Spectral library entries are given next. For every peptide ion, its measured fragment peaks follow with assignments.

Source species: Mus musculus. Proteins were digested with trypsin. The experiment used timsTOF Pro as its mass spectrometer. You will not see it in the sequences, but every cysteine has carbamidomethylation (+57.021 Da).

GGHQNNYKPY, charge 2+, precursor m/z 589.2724
[
- 1177.5394;1000 [precursor]
- 279.1358;462 [y2]
- 771.3144;313 [b7]
- 899.4134;293 [b8]
- 1160.5258;191
- 608.2567;112 [b6]
- 996.4678;91 [b9]
- 754.2882;86 [b7-NH3]
- 882.3863;84 [b8-NH3]
- 1064.5052;69
- 743.3243;62 [a7]
- 494.2121;59 [b5]
- 380.1698;54 [b4]
- 252.1104;39 [b3]
- 532.2523;36 [y8++]
- 572.2595;35
- 531.2205;33
- 591.2315;33 [b6-NH3]
- 442.2103;32
- 563.2324;31
- 571.7499;31
- 767.3572;30
- 580.2654;28 [precursor-H2O++]
- 736.2700;27
- 865.3544;27
- 648.3224;25
- 407.2321;24 [y3]
- 785.3713;24
- 725.2870;24
- 392.1608;22 [int(NNY)]
- 926.4277;21 [y7]
- 466.2187;21 [a5]
- 489.7378;21 [b9-H2O++]
- 798.3657;20
- 523.6313;19
- 580.2477;19
- 508.6934;18
- 441.7005;17 [b8-NH3++]
- 561.2673;17
- 472.7124;16
- 991.2662;16
- 421.6099;16
- 463.1702;15
- 522.6644;15
- 475.1597;14
- 282.1360;14
- 266.1265;14 [int(HQ)]
- 357.1528;13 [int(QNN)]
- 591.2805;13
- 424.5866;13
- 485.2460;13
- 493.2251;13
- 884.3413;13
- 570.2936;12 [y4]
- 591.2148;12
- 684.3394;12 [y5]
- 883.4091;12
- 658.2781;12
- 837.3468;12
- 228.1399;11
- 279.1186;11
- 481.1043;11
- 507.2471;11
- 771.3580;11
]
Match probability: 99%

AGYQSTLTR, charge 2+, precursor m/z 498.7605
[
- 577.3309;1000 [y5]
- 705.3896;749 [y6]
- 978.5869;222
- 688.3651;190 [y6-NH3]
- 292.1297;161 [b3]
- 353.2015;116 [y6++]
- 420.1910;107 [b4]
- 868.4539;99 [y7]
- 729.3676;85
- 426.2209;84 [y7-NH3++]
- 309.1523;81
- 578.3157;77
- 601.3063;74
- 375.7989;73
- 417.1452;72
- 326.6853;63
- 463.7397;61
- 226.0903;57
- 730.2549;55
- 687.3836;54 [y6-H2O]
- 926.4763;54 [y8 iso1]
- 290.1550;51
- 390.2635;51
- 925.4758;51 [y8]
- 276.1576;50
- 561.3115;50
- 705.3597;49
- 705.4302;48
- 541.2963;47
- 386.1992;46
- 432.6771;44
- 629.9827;44
- 339.0953;43
- 476.2478;43
- 610.3547;43
- 390.2478;42
- 470.1480;42
- 454.2316;41 [y8-H2O++]
- 664.3270;41
- 740.3660;41
- 423.2274;40
- 759.4131;40
- 764.3517;40
- 388.7416;38
- 389.2538;38 [y3]
- 394.7146;38
- 418.1904;38
- 452.2159;38
- 418.7054;37
- 740.3138;36
- 328.1981;35
- 271.1132;34
- 623.1776;34
- 632.3336;34
- 798.4925;34
- 385.7598;32
- 489.7525;32 [precursor-H2O++]
- 490.2607;32
- 506.2209;32
- 587.1637;32
- 404.1158;31
- 763.2927;31
- 353.7202;30
- 433.6393;30
]
Match probability: 99%